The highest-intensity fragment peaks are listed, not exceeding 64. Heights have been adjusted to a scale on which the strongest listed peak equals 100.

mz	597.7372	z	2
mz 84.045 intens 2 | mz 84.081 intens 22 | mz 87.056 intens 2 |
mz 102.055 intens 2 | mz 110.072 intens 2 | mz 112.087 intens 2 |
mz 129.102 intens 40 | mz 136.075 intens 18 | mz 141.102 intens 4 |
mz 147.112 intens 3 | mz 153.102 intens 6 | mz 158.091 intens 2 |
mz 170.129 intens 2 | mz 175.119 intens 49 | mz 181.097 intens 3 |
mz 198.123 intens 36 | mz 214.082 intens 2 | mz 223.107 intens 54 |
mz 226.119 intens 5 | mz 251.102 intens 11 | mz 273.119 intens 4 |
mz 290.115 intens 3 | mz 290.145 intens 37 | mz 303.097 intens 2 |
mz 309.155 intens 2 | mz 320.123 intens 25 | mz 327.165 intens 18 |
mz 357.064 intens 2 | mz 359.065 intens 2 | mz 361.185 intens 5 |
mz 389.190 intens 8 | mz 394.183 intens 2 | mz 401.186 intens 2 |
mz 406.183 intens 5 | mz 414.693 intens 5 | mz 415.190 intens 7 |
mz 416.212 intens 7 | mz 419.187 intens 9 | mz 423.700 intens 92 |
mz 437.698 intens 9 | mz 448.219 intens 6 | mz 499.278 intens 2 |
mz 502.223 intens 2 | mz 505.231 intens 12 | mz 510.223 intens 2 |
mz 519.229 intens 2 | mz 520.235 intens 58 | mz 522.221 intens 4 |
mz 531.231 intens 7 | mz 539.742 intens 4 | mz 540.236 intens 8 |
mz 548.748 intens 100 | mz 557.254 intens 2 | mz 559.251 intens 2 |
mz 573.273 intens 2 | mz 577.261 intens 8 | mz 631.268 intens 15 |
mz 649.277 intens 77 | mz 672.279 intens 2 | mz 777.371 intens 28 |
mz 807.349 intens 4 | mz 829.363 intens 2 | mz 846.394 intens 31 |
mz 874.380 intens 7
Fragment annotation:
175.12,y1 +R
290.15,y2 +D
419.19,y3 +E
520.24,y4 +T
649.28,y5 +E
777.37,y6 +K
389.19,y6++
251.10,b2 +SY
158.09,y1-NH3
273.12,y2-NH3
502.22,y4-H2O
631.27,y5-H2O
846.39,y7-H3PO4
423.70,y7-H3PO4++
505.23,y8-H3PO4++
320.12,b3-H3PO4
448.22,b4-H3PO4
577.26,b5-H3PO4
807.35,b7-H3PO4
223.11,a2
548.75,precursor-H3PO4++
84.05,E-H2O immonium
84.08,K-NH3 immonium
102.06,E immonium
112.09,R-NH3 immonium
136.08,Y immonium
Best match: SYS[+79.9663]KETEDR - 99%
PTMs: phosphorylation on S3
Precursor error: -0.3 ppm
Backbone bonds with an ion: 7 of 8
Neutral mass: 1193.460 Da

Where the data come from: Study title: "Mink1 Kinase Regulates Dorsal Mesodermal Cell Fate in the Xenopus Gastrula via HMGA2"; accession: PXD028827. The origin of the sample is Xenopus tropicalis. Conditions of this sample: material: whole embryo lysate, soluble fraction; genotype: wild type; treatment: uninjected control; time: stage 12. The peptides were measured on LTQ Orbitrap Elite.